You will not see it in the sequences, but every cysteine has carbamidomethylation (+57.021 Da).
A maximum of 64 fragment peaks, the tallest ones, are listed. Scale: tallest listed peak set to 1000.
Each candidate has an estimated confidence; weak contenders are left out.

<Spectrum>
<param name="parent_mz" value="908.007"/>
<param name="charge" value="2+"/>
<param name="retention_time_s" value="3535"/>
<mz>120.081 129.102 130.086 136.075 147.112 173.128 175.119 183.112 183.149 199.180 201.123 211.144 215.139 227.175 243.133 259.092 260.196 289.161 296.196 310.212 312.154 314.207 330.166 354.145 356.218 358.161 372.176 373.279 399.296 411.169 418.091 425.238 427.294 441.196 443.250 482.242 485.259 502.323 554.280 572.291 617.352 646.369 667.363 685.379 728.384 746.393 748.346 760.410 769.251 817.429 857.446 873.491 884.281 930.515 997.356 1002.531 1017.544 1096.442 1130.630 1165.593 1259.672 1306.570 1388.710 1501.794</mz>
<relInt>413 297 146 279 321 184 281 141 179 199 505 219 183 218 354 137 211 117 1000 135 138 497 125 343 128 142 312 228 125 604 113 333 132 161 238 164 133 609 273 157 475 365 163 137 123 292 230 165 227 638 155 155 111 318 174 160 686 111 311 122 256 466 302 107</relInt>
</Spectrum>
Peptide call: LSLLEELSLAEN[Deamidated]Q[Deamidated]LLK
Confidence: 99%
PTMs: deamidation on N12 and deamidation on Q13
Calculated mass: 1813.9925 Da
Matched intensity: 63%
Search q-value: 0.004
Neutral mass: 1813.999 Da
Residues the ladder does not order: L1-S2
Peak annotations:
147.112,y(1)
260.196,y(2)
373.279,y(3)
502.323,y(4)
617.352,y(5)
746.393,y(6)
817.429,y(7)
930.515,y(8)
1017.544,y(9)
1130.630,y(10)
1259.672,y(11)
1388.710,y(12)
1501.794,y(13)
201.123,b(2)
314.207,b(3)
427.294,b(4)
685.379,b(6)
129.102,y(1)-H2O
130.086,y(1)-NH3
728.384,y(6)-H2O
183.112,b(2)-H2O
296.196,b(3)-H2O
667.363,b(6)-H2O
173.128,a(2)
399.296,a(4)
199.180,internal-LL-CO
215.139,internal-LE-CO
227.175,internal-LL
243.133,internal-LE
259.092,internal-EE
312.154,internal-ELS-H2O
330.166,internal-ELS
356.218,internal-LLE
358.161,internal-N[Deamidated]Q[Deamidated]L
372.176,internal-LEE
443.250,internal-SLLE
485.259,internal-LLEE

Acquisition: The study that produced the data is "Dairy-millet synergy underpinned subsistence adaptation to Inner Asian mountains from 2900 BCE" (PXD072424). The sample originates from Homo sapiens. Recorded for this sample: material: dental calculus; extract: EDTA demineralization, FASP tryptic digest. Digestion was done with trypsin. MS instrument: Q Exactive HF.